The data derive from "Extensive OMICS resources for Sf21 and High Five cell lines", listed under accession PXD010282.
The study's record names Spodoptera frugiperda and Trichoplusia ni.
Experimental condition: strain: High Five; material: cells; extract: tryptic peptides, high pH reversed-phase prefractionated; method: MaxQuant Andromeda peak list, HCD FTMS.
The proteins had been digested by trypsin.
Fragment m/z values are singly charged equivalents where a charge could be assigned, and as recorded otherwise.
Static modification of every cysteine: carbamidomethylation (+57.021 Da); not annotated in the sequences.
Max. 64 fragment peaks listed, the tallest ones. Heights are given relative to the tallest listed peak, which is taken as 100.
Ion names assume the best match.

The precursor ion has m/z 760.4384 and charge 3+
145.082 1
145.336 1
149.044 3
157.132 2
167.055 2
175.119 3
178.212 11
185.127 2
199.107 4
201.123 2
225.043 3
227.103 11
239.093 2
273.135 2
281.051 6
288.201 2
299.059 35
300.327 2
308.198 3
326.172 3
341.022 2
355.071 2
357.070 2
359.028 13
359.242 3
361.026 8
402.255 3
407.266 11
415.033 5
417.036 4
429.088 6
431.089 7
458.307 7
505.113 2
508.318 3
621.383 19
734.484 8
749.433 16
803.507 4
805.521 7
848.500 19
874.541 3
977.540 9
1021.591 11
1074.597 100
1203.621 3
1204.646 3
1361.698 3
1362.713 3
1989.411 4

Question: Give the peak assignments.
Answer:
* 175.119 = y1+
* 288.201 = y2+
* 359.242 = y3+
* 458.307 = y4+
* 621.383 = y5+
* 749.433 = y6+
* 848.500 = y7+
* 977.540 = y8+
* 1074.597 = y9+
* 1203.621 = y10+
* 1361.698 = y12+
* 185.127 = b2+
* 805.521 = b8+
* 157.132 = a2+
* 199.107 = int. EP-CO
* 201.123 = int. VT
* 227.103 = int. EP
* 308.198 = int. PPL
* 326.172 = int. PEV
* 407.266 = int. PPLV
* 1362.713 = y12+ isotope

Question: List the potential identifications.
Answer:
1. LAPPLVTLLSAEPEVQYVALR - secure

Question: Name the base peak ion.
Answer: The ion y9+ accounts for m/z 1074.597: the last 9 residues (PEVQYVALR), charge 1+.